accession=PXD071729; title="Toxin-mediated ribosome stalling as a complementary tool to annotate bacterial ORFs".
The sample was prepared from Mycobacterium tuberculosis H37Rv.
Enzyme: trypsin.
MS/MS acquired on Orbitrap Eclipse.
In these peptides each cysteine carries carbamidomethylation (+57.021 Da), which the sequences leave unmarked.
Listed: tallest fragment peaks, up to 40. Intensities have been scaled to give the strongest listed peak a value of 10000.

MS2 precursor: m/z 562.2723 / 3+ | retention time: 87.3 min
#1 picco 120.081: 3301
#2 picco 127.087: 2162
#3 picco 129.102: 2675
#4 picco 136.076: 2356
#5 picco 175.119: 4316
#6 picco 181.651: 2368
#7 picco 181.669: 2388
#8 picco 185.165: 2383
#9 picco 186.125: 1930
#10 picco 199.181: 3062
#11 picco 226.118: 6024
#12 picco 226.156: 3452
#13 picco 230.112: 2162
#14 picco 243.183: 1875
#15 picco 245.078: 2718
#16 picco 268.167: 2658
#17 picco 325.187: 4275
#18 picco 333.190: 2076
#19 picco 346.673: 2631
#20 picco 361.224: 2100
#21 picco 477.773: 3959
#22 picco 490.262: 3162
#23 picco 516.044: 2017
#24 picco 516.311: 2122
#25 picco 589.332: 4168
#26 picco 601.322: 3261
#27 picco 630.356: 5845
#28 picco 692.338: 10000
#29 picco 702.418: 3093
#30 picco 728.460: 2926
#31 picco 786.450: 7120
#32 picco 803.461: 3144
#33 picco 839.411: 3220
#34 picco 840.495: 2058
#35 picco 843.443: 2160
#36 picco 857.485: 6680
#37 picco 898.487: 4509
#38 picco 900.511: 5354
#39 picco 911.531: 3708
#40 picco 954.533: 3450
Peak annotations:
y1+	175.119
internal PAG	226.118
b2+	245.078
internal PAGV	325.187
y9++	477.773
y4+	516.311
y5+	630.356
y7+	786.450
y8+	857.485
y9+	954.533
Match: EDEDELPAGVNELVR
Estimated confidence: almost certain
Modifications: none
Chemical formula: C70H113N19O29
Calculated mass: 1683.7952 Da
Precursor mass error: -0.1 ppm
Cleavages seen: 7 of 14
Protein: DNA-directed RNA polymerase subunit beta (rpoB, P9WGY9)
Species: Mycobacterium tuberculosis
Precursor neutral mass: 1683.795 Da